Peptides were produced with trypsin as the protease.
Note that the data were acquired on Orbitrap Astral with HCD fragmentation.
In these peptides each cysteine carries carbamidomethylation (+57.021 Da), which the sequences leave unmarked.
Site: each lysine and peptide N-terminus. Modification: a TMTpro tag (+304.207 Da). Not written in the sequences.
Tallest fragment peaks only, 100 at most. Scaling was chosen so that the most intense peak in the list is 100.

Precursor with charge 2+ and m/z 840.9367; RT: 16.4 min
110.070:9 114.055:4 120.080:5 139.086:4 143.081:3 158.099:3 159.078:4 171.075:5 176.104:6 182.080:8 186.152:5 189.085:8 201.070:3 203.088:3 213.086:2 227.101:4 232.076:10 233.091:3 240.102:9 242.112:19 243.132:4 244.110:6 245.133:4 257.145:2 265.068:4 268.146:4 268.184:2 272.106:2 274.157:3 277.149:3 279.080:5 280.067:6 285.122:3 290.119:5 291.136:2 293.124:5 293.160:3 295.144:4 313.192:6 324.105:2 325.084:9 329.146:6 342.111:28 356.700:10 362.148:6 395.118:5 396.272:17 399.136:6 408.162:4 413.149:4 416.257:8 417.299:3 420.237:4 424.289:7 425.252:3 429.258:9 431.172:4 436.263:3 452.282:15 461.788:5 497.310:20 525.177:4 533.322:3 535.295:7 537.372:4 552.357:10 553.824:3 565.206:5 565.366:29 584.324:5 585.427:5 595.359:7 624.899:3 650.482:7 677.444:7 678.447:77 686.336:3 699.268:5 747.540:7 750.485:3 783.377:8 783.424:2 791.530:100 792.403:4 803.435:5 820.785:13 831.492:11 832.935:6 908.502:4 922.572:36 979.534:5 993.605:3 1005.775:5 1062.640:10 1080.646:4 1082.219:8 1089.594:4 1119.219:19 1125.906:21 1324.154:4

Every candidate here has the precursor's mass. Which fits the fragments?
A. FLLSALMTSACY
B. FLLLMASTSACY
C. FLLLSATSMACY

B, which is FLLLMASTSACY. b and y ions that find a matching peak: 7 for A, 10 for B and 7 for C.

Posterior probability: 99%
Peak assignments: 182.080 = y1; 342.111 = y2; 413.149 = y3; 452.282 = b1; 565.366 = b2; 678.447 = b3; 791.530 = b4; 922.572 = b5; 993.605 = b6; 1080.646 = b7; 1062.640 = b7-H2O; 424.289 = a1; 537.372 = a2; 120.080 = imm F